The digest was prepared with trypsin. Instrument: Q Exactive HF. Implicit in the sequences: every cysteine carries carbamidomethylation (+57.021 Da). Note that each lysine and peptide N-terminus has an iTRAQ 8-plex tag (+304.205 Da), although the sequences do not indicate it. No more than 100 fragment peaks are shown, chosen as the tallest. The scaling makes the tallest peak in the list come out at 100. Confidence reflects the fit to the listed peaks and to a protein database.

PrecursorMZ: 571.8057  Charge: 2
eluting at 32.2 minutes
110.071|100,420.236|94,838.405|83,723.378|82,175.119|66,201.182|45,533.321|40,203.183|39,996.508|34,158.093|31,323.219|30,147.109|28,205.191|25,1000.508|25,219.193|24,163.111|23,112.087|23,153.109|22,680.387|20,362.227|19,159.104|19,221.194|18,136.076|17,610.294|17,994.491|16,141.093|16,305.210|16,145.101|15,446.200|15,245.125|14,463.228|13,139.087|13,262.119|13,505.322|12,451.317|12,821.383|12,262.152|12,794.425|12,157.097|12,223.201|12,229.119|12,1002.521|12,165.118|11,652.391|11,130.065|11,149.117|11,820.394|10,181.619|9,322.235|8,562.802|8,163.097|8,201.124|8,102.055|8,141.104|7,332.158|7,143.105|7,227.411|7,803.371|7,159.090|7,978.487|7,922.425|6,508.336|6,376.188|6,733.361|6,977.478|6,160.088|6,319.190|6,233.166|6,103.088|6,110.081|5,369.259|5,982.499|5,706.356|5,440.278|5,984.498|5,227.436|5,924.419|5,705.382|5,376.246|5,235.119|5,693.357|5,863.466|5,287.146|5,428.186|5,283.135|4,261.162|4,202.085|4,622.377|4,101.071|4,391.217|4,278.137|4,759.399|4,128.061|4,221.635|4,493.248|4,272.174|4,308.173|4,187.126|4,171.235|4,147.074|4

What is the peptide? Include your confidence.
DLFNSSR
Chance of being right: 98%
Alternatives: none in contention

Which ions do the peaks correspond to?
420.236 = b1, 723.378 = y6, 175.119 = y1, 533.321 = b2, 158.093 = y1-NH3, 112.087 = imm R-NH3, 680.387 = b3, 610.294 = y5, 305.210 = tag ion, 446.200 = y4-NH3, 245.125 = y2-NH3, 463.228 = y4, 505.322 = a2, 262.152 = y2, 794.425 = b4, 652.391 = a3, 562.802 = p-H2O++, 332.158 = y3-NH3, 706.356 = y6-NH3, 705.382 = y6-H2O, 863.466 = b5-H2O

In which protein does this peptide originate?
Nucleus accumbens associated 1 (NACC1, A0A452FUV1), residues 57 to 63 (shared; other genes: 2).